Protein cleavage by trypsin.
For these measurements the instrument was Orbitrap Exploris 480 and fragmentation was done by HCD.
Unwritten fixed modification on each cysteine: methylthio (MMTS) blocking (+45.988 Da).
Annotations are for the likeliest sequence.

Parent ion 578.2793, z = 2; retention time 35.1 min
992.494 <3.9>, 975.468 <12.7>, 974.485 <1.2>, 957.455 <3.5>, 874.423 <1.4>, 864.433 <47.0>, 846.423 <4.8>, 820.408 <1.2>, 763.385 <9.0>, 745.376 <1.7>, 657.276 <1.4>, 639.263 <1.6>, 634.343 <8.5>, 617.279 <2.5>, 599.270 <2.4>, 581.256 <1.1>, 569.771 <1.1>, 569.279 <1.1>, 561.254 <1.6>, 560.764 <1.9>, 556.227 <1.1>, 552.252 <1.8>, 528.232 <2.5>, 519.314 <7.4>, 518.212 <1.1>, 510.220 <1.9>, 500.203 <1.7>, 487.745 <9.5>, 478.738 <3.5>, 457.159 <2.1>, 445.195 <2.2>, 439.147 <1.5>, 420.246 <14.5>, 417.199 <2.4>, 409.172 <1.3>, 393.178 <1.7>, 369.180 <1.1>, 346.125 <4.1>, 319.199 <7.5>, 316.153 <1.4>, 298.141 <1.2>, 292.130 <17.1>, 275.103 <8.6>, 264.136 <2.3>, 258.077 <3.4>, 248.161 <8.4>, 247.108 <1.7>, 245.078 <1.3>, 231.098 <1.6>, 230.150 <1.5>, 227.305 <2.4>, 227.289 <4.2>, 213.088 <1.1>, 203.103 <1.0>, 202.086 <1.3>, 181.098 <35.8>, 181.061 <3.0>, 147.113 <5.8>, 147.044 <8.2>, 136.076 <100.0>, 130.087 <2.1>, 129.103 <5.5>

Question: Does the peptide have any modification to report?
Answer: No, nothing to report.

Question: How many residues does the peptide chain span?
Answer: It has 10 residues.

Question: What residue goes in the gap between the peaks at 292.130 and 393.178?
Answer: The difference is 101.048, which corresponds to threonine (T), residue mass 101.048.

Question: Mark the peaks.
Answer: 147.113 (y1), 248.161 (y2), 319.199 (y3), 420.246 (y4), 519.314 (y5), 634.343 (y6), 763.385 (y7), 864.433 (y8), 992.494 (y9), 292.130 (b2), 393.178 (b3), 129.103 (y1-H2O), 130.087 (y1-NH3), 230.150 (y2-H2O), 745.376 (y7-H2O), 846.423 (y8-H2O), 974.485 (y9-H2O), 975.468 (y9-NH3), 487.745 (y9-H2O++), 275.103 (b2-NH3), 264.136 (a2), 569.279 (prec-H2O++), 569.771 (prec-NH3++), 203.103 (internal-TE-CO), 213.088 (internal-TE-H2O), 231.098 (internal-TE), 245.078 (internal-ED), 298.141 (internal-DVT-H2O), 316.153 (internal-DVT), 346.125 (internal-TED), 445.195 (internal-TEDV), 136.076 (immonium Y)

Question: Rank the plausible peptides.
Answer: YQTEDVTATK
Confidence: 99%
Other possibilities: -

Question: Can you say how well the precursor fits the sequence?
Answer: Calculated m/z: 578.2800; error: -1.3 ppm.

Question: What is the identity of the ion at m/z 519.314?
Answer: m/z 519.314 is due to y5, that is, the last 5 residues (VTATK), charge 1+.

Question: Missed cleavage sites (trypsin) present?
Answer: Zero.

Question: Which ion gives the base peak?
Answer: The signal at m/z 136.076 is annotated immonium Y: the immonium ion of tyrosine.